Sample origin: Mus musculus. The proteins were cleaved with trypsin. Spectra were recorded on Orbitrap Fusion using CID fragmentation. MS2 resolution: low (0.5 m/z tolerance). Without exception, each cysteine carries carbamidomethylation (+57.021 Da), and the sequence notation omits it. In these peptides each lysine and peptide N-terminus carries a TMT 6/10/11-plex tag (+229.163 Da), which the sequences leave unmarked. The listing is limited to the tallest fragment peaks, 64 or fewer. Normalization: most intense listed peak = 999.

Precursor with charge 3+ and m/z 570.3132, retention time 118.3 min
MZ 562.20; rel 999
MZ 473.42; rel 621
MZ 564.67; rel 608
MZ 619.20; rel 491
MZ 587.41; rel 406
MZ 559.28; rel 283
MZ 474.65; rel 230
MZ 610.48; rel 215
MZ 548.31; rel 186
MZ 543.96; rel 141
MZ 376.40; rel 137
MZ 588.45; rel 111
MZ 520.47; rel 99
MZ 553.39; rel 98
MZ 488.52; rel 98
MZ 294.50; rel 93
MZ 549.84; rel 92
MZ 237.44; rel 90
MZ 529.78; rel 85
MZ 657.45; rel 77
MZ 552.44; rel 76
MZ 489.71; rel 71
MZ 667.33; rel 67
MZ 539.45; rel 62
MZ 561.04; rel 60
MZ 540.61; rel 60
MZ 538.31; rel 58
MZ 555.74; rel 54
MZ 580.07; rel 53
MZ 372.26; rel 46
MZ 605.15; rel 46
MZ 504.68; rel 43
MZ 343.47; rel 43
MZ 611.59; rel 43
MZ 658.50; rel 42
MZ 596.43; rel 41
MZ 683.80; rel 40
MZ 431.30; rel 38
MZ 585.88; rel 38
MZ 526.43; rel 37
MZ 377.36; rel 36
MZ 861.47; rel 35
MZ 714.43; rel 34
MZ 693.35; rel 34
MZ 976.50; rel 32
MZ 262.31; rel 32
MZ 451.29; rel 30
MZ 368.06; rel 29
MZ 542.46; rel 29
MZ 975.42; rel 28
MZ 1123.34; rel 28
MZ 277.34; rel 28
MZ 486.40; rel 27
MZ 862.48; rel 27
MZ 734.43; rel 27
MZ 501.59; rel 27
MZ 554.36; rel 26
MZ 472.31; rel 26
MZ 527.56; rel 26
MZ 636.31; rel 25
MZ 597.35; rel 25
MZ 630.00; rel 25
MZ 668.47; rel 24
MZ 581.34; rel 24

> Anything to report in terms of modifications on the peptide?
Yes, the peptide bears oxidation on M6.

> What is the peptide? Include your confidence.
{"GAWLGM(+15.99)NFNPK": "very strong"}

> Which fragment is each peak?
237.44 (y2++), 294.50 (y3++), 376.40 (y1), 377.36 (y1 isotope), 431.30 (b6++), 473.42 (y2), 488.52 (b7++), 526.43 (b3-H2O), 562.20 (b8++), 564.67 (precursor-H2O+++), 587.41 (y3), 588.45 (y3 isotope), 619.20 (b9++), 657.45 (b4), 714.43 (b5), 734.43 (y4), 861.47 (b6)

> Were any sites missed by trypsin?
No missed cleavages.

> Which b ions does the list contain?
b4, b5, b6, b7, b8 and b9.

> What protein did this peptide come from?
C-type mannose receptor 2 (Mrc2, Q64449), residues 1325 to 1335.